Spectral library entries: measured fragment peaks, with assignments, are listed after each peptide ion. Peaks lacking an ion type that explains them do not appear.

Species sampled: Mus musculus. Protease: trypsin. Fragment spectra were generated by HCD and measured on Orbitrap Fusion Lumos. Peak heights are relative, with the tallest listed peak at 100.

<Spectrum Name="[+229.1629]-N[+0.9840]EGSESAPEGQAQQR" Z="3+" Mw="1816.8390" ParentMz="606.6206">
<ms2>
  <p Mz="175.119" h="7" annotation="y1"/>
  <p Mz="199.108" h="15" annotation="internal PE-CO"/>
  <p Mz="227.102" h="14" annotation="internal PE"/>
  <p Mz="230.170" h="8" annotation="cleaved tag"/>
  <p Mz="284.124" h="5" annotation="internal PEG"/>
  <p Mz="286.151" h="4" annotation="y2-NH3"/>
  <p Mz="345.197" h="23" annotation="b1"/>
  <p Mz="431.236" h="6" annotation="y3"/>
  <p Mz="457.228" h="20" annotation="y8++"/>
  <p Mz="474.240" h="10" annotation="b2"/>
  <p Mz="502.273" h="15" annotation="y4"/>
  <p Mz="531.261" h="20" annotation="b3"/>
  <p Mz="590.298" h="6" annotation="a4"/>
  <p Mz="600.283" h="15" annotation="b4-H2O"/>
  <p Mz="618.293" h="25" annotation="b4"/>
  <p Mz="630.331" h="7" annotation="y5"/>
  <p Mz="670.326" h="5" annotation="y6-NH3"/>
  <p Mz="687.353" h="60" annotation="y6"/>
  <p Mz="719.340" h="9" annotation="a5"/>
  <p Mz="747.336" h="34" annotation="b5"/>
  <p Mz="798.385" h="7" annotation="y7-H2O"/>
  <p Mz="806.373" h="14" annotation="a6"/>
  <p Mz="816.356" h="38" annotation="b6-H2O"/>
  <p Mz="816.398" h="29" annotation="y7"/>
  <p Mz="834.368" h="38" annotation="b6"/>
  <p Mz="877.411" h="19" annotation="a7"/>
  <p Mz="887.394" h="9" annotation="b7-H2O"/>
  <p Mz="895.439" h="4" annotation="y8-H2O"/>
  <p Mz="896.422" h="8" annotation="y8-NH3"/>
  <p Mz="905.405" h="26" annotation="b7"/>
  <p Mz="913.448" h="100" annotation="y8"/>
</ms2>
</Spectrum>
Confidence in the match: 0.99

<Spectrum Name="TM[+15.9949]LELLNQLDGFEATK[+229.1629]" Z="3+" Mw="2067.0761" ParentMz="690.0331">
<ms2>
  <p Mz="120.081" h="53" annotation="imm. F"/>
  <p Mz="228.134" h="6" annotation="internal LN"/>
  <p Mz="230.170" h="23" annotation="cleaved tag"/>
  <p Mz="243.109" h="13" annotation="internal NQ"/>
  <p Mz="243.134" h="11" annotation="internal LE"/>
  <p Mz="249.090" h="29" annotation="b2"/>
  <p Mz="277.118" h="6" annotation="internal FE"/>
  <p Mz="356.193" h="7" annotation="internal LNQ"/>
  <p Mz="356.218" h="9" annotation="internal LEL"/>
  <p Mz="362.175" h="18" annotation="b3"/>
  <p Mz="376.276" h="55" annotation="y1"/>
  <p Mz="390.169" h="7" annotation="internal M[+15.9949]LE"/>
  <p Mz="473.207" h="12" annotation="b4-H2O"/>
  <p Mz="477.323" h="81" annotation="y2"/>
  <p Mz="491.217" h="30" annotation="b4"/>
  <p Mz="530.350" h="9" annotation="y3-H2O"/>
  <p Mz="540.303" h="6" annotation="b5-CH4SO"/>
  <p Mz="548.361" h="100" annotation="y3"/>
  <p Mz="576.306" h="10" annotation="a5"/>
  <p Mz="586.291" h="14" annotation="b5-H2O"/>
  <p Mz="604.301" h="38" annotation="b5"/>
  <p Mz="653.387" h="6" annotation="b6-CH4SO"/>
  <p Mz="659.392" h="22" annotation="y4-H2O"/>
  <p Mz="677.403" h="72" annotation="y4"/>
  <p Mz="699.374" h="9" annotation="b6-H2O"/>
  <p Mz="717.385" h="20" annotation="b6"/>
  <p Mz="824.472" h="12" annotation="y5"/>
  <p Mz="863.484" h="7" annotation="y6-H2O"/>
  <p Mz="881.492" h="30" annotation="y6"/>
  <p Mz="942.460" h="6" annotation="b8-NH3"/>
  <p Mz="959.485" h="10" annotation="b8"/>
  <p Mz="978.509" h="11" annotation="y7-H2O"/>
  <p Mz="996.519" h="36" annotation="y7"/>
  <p Mz="1109.603" h="7" annotation="y8"/>
</ms2>
</Spectrum>
Confidence in the match: 0.99

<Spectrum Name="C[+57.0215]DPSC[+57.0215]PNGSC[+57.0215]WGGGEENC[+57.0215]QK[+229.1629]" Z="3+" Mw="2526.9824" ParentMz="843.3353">
<ms2>
  <p Mz="133.043" h="30" annotation="a1"/>
  <p Mz="159.092" h="40" annotation="imm. W"/>
  <p Mz="187.071" h="13" annotation="internal GE"/>
  <p Mz="230.170" h="49" annotation="cleaved tag"/>
  <p Mz="248.070" h="13" annotation="a2"/>
  <p Mz="276.065" h="40" annotation="b2"/>
  <p Mz="345.122" h="20" annotation="a3"/>
  <p Mz="356.156" h="11" annotation="internal PNGS"/>
  <p Mz="373.117" h="12" annotation="b3"/>
  <p Mz="376.276" h="100" annotation="y1"/>
  <p Mz="442.139" h="15" annotation="b4-H2O"/>
  <p Mz="460.150" h="11" annotation="b4"/>
  <p Mz="487.308" h="38" annotation="y2-NH3"/>
  <p Mz="504.335" h="65" annotation="y2"/>
  <p Mz="516.187" h="11" annotation="internal PNGSC[+57.0215]"/>
  <p Mz="556.218" h="10" annotation="internal PSC[+57.0215]PN"/>
  <p Mz="602.171" h="13" annotation="b5-H2O"/>
  <p Mz="620.180" h="25" annotation="b5"/>
  <p Mz="664.365" h="78" annotation="y3"/>
  <p Mz="761.382" h="12" annotation="y4-NH3"/>
  <p Mz="778.408" h="63" annotation="y4"/>
  <p Mz="889.440" h="9" annotation="y5-H2O"/>
  <p Mz="890.425" h="13" annotation="y5-NH3"/>
  <p Mz="907.451" h="42" annotation="y5"/>
  <p Mz="1036.493" h="11" annotation="y6"/>
  <p Mz="1093.514" h="18" annotation="y7"/>
  <p Mz="1150.534" h="32" annotation="y8"/>
  <p Mz="1190.532" h="23" annotation="y9-NH3"/>
  <p Mz="1207.556" h="67" annotation="y9"/>
  <p Mz="1393.637" h="16" annotation="y10"/>
</ms2>
</Spectrum>
Confidence in the match: 0.99